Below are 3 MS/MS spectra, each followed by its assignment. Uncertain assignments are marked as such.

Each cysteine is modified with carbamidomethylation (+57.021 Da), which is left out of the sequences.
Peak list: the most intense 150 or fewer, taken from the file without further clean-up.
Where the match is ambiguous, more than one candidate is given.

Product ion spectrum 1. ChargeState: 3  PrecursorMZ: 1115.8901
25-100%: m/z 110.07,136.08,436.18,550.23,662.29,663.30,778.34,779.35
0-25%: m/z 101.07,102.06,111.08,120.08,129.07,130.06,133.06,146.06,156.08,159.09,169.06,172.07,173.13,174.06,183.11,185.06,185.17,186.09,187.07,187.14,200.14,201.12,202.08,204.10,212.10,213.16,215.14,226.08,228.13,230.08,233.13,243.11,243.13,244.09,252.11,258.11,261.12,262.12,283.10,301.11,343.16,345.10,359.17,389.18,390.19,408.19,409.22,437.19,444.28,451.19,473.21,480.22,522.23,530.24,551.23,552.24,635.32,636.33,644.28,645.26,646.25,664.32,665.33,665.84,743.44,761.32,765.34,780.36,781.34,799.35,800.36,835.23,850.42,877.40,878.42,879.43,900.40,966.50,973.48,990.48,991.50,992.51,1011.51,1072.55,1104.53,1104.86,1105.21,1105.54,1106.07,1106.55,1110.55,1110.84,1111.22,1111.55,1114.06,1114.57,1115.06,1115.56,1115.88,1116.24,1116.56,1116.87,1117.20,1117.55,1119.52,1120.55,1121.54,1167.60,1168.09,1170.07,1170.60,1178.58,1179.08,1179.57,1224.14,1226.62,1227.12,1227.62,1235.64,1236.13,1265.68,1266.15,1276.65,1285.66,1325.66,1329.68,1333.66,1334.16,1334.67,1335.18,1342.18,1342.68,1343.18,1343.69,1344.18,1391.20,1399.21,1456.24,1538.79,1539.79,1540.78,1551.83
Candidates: unknown

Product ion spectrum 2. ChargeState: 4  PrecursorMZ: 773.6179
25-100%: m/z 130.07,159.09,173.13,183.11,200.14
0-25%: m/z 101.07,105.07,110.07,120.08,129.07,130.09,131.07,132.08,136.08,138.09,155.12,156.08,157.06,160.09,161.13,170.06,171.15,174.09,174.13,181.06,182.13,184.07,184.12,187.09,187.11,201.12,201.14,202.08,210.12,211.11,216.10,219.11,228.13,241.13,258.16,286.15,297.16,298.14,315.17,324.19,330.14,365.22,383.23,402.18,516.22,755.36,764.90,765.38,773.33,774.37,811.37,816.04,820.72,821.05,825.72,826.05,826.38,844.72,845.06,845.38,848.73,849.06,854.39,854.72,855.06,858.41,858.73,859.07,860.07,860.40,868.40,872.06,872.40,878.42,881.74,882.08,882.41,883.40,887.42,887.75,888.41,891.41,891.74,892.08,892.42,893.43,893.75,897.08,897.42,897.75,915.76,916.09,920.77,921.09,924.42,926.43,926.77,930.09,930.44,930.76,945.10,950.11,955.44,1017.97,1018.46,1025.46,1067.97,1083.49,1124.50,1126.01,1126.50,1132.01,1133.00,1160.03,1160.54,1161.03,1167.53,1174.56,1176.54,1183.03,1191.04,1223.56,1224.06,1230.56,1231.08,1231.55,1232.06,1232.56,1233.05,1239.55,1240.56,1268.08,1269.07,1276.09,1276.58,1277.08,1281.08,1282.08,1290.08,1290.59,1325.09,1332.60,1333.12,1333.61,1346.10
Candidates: no reliable match

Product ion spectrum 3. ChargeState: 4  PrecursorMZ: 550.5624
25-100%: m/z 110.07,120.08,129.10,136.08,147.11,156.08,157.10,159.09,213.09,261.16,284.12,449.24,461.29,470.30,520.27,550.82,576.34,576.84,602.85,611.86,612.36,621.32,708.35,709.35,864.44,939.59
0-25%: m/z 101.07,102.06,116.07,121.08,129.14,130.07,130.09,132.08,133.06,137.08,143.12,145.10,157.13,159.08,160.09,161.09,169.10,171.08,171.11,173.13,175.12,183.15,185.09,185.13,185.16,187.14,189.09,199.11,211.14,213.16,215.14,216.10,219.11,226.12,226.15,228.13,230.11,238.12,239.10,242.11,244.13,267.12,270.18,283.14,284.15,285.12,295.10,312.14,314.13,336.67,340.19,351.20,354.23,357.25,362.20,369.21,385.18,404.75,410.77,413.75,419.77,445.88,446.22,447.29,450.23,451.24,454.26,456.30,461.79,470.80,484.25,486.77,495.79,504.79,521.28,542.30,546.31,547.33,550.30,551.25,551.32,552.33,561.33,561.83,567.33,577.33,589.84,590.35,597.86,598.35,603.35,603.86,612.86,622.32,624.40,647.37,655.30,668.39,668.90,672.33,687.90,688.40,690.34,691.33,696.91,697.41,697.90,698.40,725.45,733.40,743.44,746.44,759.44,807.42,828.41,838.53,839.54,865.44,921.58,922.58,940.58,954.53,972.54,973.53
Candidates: none found

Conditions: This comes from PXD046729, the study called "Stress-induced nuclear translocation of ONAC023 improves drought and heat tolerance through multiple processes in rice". The sample comes from Oryza sativa. Recorded for this sample: strain: Zhonghua 11 (japonica); material: seedlings; extract: anti-FLAG immunoprecipitation, in-gel trypsin digest. Acquisition was done on LTQ Orbitrap Velos. Fragment tolerance: 0.5 m/z.